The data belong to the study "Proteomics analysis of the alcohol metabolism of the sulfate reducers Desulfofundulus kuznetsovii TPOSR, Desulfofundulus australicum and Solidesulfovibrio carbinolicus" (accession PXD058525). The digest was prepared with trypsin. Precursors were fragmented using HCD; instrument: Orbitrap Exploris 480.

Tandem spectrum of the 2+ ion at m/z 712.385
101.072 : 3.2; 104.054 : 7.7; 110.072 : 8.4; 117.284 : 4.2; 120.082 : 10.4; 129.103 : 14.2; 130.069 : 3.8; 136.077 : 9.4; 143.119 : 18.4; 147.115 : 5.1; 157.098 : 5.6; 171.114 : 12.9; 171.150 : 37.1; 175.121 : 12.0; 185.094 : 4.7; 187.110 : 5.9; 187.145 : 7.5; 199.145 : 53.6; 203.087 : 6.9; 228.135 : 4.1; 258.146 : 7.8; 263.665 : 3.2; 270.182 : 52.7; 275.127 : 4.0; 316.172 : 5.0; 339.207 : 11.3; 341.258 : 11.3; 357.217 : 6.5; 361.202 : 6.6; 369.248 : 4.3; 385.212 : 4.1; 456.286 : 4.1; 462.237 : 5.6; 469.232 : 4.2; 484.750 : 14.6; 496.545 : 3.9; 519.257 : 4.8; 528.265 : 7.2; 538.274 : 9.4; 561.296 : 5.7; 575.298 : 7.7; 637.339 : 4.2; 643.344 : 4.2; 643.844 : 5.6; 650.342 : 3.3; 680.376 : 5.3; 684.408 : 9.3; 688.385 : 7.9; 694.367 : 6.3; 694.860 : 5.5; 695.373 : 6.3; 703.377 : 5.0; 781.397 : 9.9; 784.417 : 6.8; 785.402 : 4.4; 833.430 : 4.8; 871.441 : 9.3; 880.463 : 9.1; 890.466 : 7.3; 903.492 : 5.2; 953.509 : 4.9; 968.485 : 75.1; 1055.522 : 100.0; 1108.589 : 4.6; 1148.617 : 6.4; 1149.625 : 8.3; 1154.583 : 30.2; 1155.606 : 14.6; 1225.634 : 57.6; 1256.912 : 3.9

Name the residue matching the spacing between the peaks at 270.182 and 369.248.
The observed gap, 99.066, agrees with the residue mass of valine (V), 99.068.

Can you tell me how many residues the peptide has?
A total of 13 residues.

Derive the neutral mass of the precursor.
Evaluating 2 × (m/z − 1.00728) gives 1422.755 Da.

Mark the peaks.
- immonium F, 120.082
- immonium Y, 136.077
- int(VA-CO), 143.119
- int(SP-CO), 157.098
- int(VA), 171.114
- a2+, 171.150
- y1+, 175.121
- int(SP), 185.094
- int(VS), 187.110
- b2+, 199.145
- int(AVS), 258.146
- b3+, 270.182
- a4+, 341.258
- int(VAVS), 357.217
- b4+, 369.248
- b5+, 456.286
- y8++, 484.750
- y9-H2O++, 519.257
- y9++, 528.265
- y4+, 538.274
- y5+, 637.339
- parent-H2O++, 703.377
- y6+, 784.417
- y7+, 871.441
- y8+, 968.485
- y9+, 1055.522
- y10+, 1154.583
- y11+, 1225.634

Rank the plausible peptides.
VVAVSPSFVAYER
Confidence: 99%

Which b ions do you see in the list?
b2, b3, b4 and b5.